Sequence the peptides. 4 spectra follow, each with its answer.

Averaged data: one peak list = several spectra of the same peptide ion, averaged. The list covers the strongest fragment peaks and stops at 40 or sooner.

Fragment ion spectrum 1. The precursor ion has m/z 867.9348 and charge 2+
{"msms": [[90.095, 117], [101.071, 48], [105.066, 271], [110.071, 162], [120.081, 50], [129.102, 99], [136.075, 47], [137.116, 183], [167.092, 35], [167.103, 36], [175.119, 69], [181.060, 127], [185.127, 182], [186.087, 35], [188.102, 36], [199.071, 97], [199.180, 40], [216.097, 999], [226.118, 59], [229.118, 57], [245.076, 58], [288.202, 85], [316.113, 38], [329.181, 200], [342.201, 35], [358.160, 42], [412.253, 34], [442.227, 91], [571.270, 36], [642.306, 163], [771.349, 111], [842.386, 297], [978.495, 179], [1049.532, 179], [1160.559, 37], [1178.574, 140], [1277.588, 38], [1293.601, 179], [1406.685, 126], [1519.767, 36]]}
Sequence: SQILDEAK(+8.01)AEAEQER(+10.01), 99%
Fragment ions:
101.071	Q immonium
185.127	y1+
188.102	a2+
199.071	b2-NH3+
216.097	b2+
229.118	internal LD
245.076	internal DE
316.113	internal DEA
329.181	b3+
342.201	internal ILD
358.160	internal LDE
442.227	y3+
571.270	y4+
642.306	y5+
771.349	y6+
842.386	y7+
978.495	y8+
1049.532	y9+
1160.559	y10-H2O+
1178.574	y10+
1406.685	y12+
1519.767	y13+

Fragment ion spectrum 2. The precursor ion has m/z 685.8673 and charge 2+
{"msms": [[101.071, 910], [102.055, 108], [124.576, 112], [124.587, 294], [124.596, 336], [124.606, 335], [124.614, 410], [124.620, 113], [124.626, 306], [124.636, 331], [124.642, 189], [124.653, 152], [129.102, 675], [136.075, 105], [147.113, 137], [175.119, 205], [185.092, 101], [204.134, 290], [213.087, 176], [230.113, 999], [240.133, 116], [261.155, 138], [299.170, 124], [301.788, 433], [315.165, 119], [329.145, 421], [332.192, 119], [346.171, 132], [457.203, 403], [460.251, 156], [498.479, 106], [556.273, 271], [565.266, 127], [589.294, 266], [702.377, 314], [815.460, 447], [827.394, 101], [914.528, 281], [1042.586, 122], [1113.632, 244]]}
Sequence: (+57.02)-AEAQVIIEQANK, 90%; or AE(+57.02)AQVIIEQANK, 10%
The peaks do not settle the modification site.
Fragment ions, assuming the first:
101.071	a1+
102.055	E immonium
129.102	y1-H2O+
147.113	y1+
230.113	a2+
261.155	y2+
299.170	internal AQV
315.165	y3-NH3+
329.145	b3+
332.192	y3+
457.203	b4+
460.251	y4+
556.273	b5+
589.294	y5+
702.377	y6+
815.460	y7+
914.528	y8+
1042.586	y9+
1113.632	y10+

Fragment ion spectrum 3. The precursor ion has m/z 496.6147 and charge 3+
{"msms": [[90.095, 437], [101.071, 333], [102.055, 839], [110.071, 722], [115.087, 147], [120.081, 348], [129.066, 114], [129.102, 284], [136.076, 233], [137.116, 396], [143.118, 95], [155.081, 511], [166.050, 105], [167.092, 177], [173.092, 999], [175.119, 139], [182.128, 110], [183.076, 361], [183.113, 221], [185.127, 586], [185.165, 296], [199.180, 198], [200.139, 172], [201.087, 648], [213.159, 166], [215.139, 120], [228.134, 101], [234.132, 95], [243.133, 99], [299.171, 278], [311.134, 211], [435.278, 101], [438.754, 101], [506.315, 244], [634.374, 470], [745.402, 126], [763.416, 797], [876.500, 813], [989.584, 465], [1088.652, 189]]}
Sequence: AEAQVIIEQANK(+8.01)R(+10.01), 99%
Fragment ions:
101.071	Q immonium
102.055	E immonium
173.092	a2+
183.076	b2-H2O+
185.127	y1+
185.165	internal VI-CO
200.139	internal QV-CO
201.087	b2+
213.159	internal VI
215.139	internal IE-CO
228.134	internal QV
243.133	internal IE
299.171	internal AQV
435.278	y3+
438.754	y7++
506.315	y4+
634.374	y5+
745.402	y6-H2O+
763.416	y6+
876.500	y7+
989.584	y8+
1088.652	y9+

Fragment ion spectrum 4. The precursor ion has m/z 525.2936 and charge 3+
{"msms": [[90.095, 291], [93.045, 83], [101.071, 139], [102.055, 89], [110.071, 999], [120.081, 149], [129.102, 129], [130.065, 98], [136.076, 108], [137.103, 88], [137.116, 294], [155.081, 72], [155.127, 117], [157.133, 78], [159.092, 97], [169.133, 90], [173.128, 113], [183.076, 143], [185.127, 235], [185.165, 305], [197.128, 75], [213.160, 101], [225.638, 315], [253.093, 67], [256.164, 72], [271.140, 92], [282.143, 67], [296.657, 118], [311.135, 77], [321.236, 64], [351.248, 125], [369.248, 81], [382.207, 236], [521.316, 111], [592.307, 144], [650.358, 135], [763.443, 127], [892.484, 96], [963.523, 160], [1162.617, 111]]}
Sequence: IVAQAQAEIEAER(+10.01)K(+8.01), 99%
Fragment ions:
101.071	Q immonium
102.055	E immonium
137.116	y1-H2O+
155.127	y1+
185.165	a2+
213.160	b2+
271.140	internal AQA
321.236	y2+
521.316	y4+
650.358	y5+
763.443	y6+
892.484	y7+
963.523	y8+
1162.617	y10+

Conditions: Material from Escherichia coli was analysed. The data were collected using HCD fragmentation.